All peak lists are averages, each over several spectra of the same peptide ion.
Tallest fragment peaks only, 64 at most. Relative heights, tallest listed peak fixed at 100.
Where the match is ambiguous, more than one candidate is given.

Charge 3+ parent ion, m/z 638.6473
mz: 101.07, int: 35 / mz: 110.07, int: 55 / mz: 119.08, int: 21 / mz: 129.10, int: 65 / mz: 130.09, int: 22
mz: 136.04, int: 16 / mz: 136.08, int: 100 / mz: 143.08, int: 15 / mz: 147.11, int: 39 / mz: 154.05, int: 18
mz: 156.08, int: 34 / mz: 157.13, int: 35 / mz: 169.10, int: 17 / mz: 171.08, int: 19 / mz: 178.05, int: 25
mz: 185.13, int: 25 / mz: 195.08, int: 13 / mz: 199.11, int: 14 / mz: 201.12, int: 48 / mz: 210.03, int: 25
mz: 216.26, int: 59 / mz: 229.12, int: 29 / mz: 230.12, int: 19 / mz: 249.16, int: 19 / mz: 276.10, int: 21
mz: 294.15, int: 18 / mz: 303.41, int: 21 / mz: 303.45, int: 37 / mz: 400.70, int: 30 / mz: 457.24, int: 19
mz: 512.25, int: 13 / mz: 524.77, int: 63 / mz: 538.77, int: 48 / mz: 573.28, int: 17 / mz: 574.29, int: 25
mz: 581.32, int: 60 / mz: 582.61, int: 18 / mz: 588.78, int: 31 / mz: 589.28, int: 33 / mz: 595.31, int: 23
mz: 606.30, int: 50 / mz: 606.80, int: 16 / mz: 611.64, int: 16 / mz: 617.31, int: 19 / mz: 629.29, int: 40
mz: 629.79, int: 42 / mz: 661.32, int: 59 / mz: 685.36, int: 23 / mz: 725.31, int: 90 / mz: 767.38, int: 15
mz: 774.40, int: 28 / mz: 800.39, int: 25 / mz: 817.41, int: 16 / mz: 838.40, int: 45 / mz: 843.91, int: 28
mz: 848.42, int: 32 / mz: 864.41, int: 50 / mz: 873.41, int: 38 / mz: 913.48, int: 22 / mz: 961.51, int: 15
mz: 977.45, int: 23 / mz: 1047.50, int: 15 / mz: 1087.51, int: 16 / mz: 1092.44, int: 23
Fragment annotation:
ion	m/z
y1 +K	147.11
y2 +M[+15.9949]	294.15
y6	725.31
y7 +L	838.40
b2 +VE	229.12
b6	685.36
b7 +D	800.39
b7 2+	400.70
b8 +L	913.48
b8 2+	457.24
b9 2+ +Y	538.77
b10 2+ +L	595.31
y1-H2O	129.10
y1-NH3	130.09
y5-CH4SO	574.29
y6-CH4SO	661.32
y7-CH4SO	774.40
a2	201.12
parent-CH4SO 3+	617.31
Imm-Q	101.07
Imm-Y	136.08
Putative peptide: VEGRKDDLYLSSEQM[+15.9949]K
P(correct): 99%
Formula: C80H132N22O30S
Source protein: Ribonuclease R (rnr, P21499)
Organism: Escherichia coli
Order not shown by the fragments: V1-E2, G3-D6, S11-Q14

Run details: Species: Escherichia coli. The experiment used HCD for fragmentation.